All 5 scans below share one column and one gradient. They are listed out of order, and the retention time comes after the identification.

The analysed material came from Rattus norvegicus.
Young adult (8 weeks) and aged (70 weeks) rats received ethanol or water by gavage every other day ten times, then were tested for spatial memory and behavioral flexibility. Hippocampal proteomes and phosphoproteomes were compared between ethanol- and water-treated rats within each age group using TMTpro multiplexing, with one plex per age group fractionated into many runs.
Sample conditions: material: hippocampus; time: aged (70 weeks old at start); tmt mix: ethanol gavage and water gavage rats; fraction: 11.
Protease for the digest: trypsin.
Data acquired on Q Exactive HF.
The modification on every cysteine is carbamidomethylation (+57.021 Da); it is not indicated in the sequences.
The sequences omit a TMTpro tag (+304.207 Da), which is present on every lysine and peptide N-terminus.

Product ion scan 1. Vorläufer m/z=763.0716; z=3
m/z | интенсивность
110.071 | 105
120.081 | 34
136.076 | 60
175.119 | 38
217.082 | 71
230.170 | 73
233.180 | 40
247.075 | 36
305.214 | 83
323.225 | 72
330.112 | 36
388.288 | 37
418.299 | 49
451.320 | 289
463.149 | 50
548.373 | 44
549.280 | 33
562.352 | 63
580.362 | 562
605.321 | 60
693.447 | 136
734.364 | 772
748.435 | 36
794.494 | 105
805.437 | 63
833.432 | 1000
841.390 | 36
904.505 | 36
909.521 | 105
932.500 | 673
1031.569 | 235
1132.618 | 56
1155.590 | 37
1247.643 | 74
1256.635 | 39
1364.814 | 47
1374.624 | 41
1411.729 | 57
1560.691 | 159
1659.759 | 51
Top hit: GEGGEVVVTDMDTIEK - almost certain
Fragment annotation: 451.320 = y1, 580.362 = y2, 693.447 = y3, 794.494 = y4, 909.521 = y5, 1155.590 = y7, 1256.635 = y8, 605.321 = b4, 734.364 = b5, 833.432 = b6, 932.500 = b7, 1031.569 = b8, 1132.618 = b9, 1247.643 = b10, 562.352 = y2-H2O, 805.437 = a6, 904.505 = a7, 217.082 = TD internal, 247.075 = DM internal, 463.149 = TDMD internal, 305.214 = whole tag
RT (min): 71.0

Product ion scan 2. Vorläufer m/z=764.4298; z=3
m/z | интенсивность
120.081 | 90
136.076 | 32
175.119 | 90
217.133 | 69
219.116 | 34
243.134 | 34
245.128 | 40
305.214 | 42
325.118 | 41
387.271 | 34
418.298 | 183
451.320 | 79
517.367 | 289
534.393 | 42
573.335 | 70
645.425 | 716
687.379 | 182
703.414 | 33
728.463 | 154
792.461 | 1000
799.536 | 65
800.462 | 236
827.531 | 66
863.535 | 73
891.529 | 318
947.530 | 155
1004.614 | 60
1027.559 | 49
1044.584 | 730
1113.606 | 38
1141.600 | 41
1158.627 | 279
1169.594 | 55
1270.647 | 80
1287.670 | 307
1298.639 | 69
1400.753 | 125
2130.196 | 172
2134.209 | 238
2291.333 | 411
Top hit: LVQM[+15.9949]VIENPFLNGEVIR - almost certain
Fragment annotation: 175.119 = y1, 387.271 = y3, 573.335 = y5, 687.379 = y6, 800.462 = y7, 947.530 = y8, 1044.584 = y9, 1158.627 = y10, 1287.670 = y11, 1400.753 = y12, 418.298 = b1, 517.367 = b2, 645.425 = b3, 792.461 = b4, 891.529 = b5, 1004.614 = b6, 1027.559 = y9-NH3, 1141.600 = y10-NH3, 1270.647 = y11-NH3, 728.463 = b4-CH4SO, 827.531 = b5-CH4SO, 863.535 = a5, 217.133 = PF-CO internal, 243.134 = IE internal, 245.128 = PF internal, 120.081 = Imm-F, 305.214 = whole tag
RT (min): 97.5

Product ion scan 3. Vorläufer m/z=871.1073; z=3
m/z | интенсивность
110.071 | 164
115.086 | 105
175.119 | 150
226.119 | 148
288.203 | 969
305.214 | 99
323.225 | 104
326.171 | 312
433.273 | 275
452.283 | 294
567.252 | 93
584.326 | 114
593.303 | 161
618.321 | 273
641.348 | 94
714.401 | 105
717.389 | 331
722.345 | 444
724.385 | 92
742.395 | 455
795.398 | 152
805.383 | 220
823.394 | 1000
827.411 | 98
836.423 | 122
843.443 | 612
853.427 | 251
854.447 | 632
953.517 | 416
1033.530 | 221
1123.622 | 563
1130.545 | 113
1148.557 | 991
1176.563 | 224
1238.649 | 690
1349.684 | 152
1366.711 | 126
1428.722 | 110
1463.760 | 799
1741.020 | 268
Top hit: QCETPLDPQN[+0.9840]GIVHVNTDIR - almost certain
Fragment annotation: 175.119 = y1, 288.203 = y2, 618.321 = y5, 717.389 = y6, 854.447 = y7, 953.517 = y8, 1123.622 = y10, 1238.649 = y11, 1366.711 = y12, 1463.760 = y13, 433.273 = b1, 593.303 = b2, 722.345 = b3, 823.394 = b4, 1033.530 = b6, 1148.557 = b7, 1349.684 = y12-NH3, 805.383 = b4-H2O, 1130.545 = b7-H2O, 795.398 = a4, 226.119 = PQ internal, 326.171 = PLD internal, 110.071 = Imm-H, 305.214 = whole tag
RT (min): 63.1

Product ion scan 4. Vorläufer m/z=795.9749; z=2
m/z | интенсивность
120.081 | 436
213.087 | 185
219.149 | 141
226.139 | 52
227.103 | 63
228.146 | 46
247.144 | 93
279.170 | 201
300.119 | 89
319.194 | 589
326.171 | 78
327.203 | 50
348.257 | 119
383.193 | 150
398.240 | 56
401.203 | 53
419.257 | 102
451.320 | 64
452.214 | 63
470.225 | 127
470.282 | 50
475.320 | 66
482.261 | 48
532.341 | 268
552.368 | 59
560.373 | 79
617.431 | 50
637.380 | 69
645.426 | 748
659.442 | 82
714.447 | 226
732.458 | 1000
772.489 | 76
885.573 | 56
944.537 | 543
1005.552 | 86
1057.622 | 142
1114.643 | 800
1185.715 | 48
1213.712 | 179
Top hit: NLISPDLGVVFL - almost certain
Fragment annotation: 279.170 = y2, 419.257 = b1, 532.341 = b2, 645.426 = b3, 732.458 = b4, 944.537 = b6, 1057.622 = b7, 1114.643 = b8, 1213.712 = b9, 714.447 = b4-H2O, 617.431 = a3, 1185.715 = a9, 213.087 = PD internal, 219.149 = VF-CO internal, 247.144 = VF internal, 300.119 = SPD internal, 326.171 = PDL internal, 383.193 = PDLG internal, 482.261 = PDLGV internal, 120.081 = Imm-F
RT (min): 107.3

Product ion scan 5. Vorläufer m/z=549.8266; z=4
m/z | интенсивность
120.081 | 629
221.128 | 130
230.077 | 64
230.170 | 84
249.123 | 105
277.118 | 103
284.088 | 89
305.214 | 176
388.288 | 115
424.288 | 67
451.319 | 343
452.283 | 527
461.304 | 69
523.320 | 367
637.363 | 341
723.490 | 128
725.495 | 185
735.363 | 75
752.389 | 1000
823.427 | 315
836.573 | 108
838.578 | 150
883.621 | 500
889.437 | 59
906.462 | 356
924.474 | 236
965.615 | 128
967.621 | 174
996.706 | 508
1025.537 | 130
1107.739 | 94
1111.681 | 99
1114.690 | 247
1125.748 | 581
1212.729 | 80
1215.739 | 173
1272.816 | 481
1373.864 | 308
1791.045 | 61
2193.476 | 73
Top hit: FANDATFEIKK - almost certain
Fragment annotation: 451.319 = y1, 883.621 = y2, 996.706 = y3, 1125.748 = y4, 1272.816 = y5, 1373.864 = y6, 452.283 = b1, 523.320 = b2, 637.363 = b3, 752.389 = b4, 823.427 = b5, 924.474 = b6, 1107.739 = y4-H2O, 735.363 = b4-NH3, 906.462 = b6-H2O, 424.288 = a1, 221.128 = TF-CO internal, 230.077 = ND internal, 249.123 = TF internal, 277.118 = FE internal, 120.081 = Imm-F, 305.214 = whole tag
RT (min): 65.1